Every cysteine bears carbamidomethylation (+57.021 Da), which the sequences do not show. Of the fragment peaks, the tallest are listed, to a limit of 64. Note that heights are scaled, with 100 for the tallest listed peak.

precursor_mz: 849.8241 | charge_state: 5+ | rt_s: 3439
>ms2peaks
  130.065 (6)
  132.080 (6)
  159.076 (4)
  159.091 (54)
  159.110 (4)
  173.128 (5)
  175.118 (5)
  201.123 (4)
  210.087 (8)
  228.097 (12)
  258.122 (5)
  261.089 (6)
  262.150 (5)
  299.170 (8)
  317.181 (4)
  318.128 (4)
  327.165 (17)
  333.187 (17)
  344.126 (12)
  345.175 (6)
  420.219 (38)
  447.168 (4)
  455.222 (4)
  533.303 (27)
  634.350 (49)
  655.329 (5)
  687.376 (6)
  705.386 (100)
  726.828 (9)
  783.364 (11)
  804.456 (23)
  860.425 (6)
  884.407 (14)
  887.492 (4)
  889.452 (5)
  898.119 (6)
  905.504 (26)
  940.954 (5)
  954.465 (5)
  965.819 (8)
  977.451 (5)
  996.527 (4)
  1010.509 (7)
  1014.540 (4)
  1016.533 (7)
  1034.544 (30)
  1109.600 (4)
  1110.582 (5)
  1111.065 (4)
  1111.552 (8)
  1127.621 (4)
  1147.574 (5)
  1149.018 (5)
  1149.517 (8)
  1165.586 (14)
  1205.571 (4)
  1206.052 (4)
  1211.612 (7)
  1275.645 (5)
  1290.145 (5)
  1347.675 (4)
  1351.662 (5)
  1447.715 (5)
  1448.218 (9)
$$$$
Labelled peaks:
m/z 175.118: y1
m/z 262.150: y2
m/z 333.187: y3
m/z 420.219: y4
m/z 533.303: y5
m/z 634.350: y6
m/z 705.386: y7
m/z 804.456: y8
m/z 905.504: y9
m/z 1034.544: y10
m/z 1165.586: y11
m/z 1351.662: y12
m/z 159.076: b2
m/z 345.175: b4
m/z 1014.540: b10
m/z 1127.621: b11
m/z 1290.145: b25++
m/z 860.425: b25+++
m/z 898.119: b26+++
m/z 1447.715: b28++
m/z 687.376: y7-H2O
m/z 887.492: y9-H2O
m/z 1016.533: y10-H2O
m/z 1147.574: y11-H2O
m/z 228.097: b3-H2O
m/z 327.165: b4-H2O
m/z 455.222: b5-H2O
m/z 996.527: b10-H2O
m/z 317.181: a4
m/z 173.128: internal-SI-CO
m/z 201.123: internal-SI
m/z 258.122: internal-AW
m/z 261.089: internal-ME
m/z 299.170: internal-GQI
m/z 318.128: internal-WM
m/z 447.168: internal-WME
m/z 159.091: immonium W
m/z 1448.218: b28++ M+1
Sequences that fit:
#1 GTSVQSIELVLPPHANHHGNTFGGQIMAWMETVATISASR [highly likely, 90%]
Modifications: none
Chemical formula: C185H290N54O57S2
Precursor mass error: -1.3 ppm
Intensity explained: 76%
From protein: Acetyl-coenzyme A thioesterase (ACOT12, Q8WYK0)
Location: 180-219

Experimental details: The sample comes from Homo sapiens. Enzyme used for proteolysis: trypsin. Fragmented using HCD.